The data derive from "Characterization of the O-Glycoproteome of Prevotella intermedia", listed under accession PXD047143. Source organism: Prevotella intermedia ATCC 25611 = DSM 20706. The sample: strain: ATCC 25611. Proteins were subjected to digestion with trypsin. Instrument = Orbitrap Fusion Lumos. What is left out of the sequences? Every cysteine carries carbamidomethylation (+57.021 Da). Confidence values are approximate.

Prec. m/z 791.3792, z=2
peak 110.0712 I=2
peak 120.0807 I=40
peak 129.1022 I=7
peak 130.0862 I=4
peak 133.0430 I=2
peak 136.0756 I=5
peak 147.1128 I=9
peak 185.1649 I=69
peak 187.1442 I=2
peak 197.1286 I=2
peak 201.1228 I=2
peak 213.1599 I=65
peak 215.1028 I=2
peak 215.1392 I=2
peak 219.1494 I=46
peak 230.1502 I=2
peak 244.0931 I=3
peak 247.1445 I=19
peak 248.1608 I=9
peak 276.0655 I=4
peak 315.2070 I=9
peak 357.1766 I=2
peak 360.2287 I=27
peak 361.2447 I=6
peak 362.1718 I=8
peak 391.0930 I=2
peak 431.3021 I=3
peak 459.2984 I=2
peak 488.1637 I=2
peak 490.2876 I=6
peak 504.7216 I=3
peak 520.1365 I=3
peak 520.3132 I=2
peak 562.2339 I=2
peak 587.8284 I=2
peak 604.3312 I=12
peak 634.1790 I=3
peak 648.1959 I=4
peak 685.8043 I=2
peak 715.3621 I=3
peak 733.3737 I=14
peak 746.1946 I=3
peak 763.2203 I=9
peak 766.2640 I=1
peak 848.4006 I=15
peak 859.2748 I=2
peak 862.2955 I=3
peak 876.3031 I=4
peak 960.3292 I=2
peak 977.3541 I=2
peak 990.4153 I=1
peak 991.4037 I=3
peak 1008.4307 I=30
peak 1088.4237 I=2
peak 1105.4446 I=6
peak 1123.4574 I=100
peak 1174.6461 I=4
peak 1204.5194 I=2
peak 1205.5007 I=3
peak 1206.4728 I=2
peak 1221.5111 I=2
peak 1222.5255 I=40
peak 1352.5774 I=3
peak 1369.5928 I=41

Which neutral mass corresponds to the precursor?
The neutral mass is 1580.744 Da, from (m/z − 1.00728) × 2.

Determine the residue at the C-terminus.
It is lysine (K).

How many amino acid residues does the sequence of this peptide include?
Residues: 13.

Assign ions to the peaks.
* 120.0807 = immonium F
* 129.1022 = y1-H2O
* 130.0862 = y1-NH3
* 133.0430 = immonium C(cam)
* 147.1128 = y1
* 185.1649 = a2
* 187.1442 = internal LT-CO
* 197.1286 = internal LT-H2O
* 213.1599 = b2
* 215.1028 = internal VD
* 215.1392 = internal LT
* 219.1494 = internal VF-CO
* 230.1502 = y2-H2O
* 244.0931 = internal EN
* 247.1445 = internal VF
* 248.1608 = y2
* 276.0655 = internal DC
* 357.1766 = internal NEL
* 360.2287 = b3
* 361.2447 = y3
* 362.1718 = internal FVD
* 391.0930 = internal DCD
* 431.3021 = a4
* 459.2984 = b4
* 488.1637 = internal DENE
* 490.2876 = y4
* 504.7216 = y8++
* 520.1365 = internal DCDE
* 562.2339 = y9++
* 604.3312 = y5
* 715.3621 = y6-H2O
* 733.3737 = y6
* 848.4006 = y7
* 990.4153 = y8-H2O
* 991.4037 = y8-NH3
* 1008.4307 = y8
* 1105.4446 = y9-H2O
* 1123.4574 = y9
* 1204.5194 = y10-H2O
* 1205.5007 = y10-NH3
* 1221.5111 = b10
* 1222.5255 = y10
* 1352.5774 = y11-NH3
* 1369.5928 = y11

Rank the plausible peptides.
LVFVDCDENELTK 99%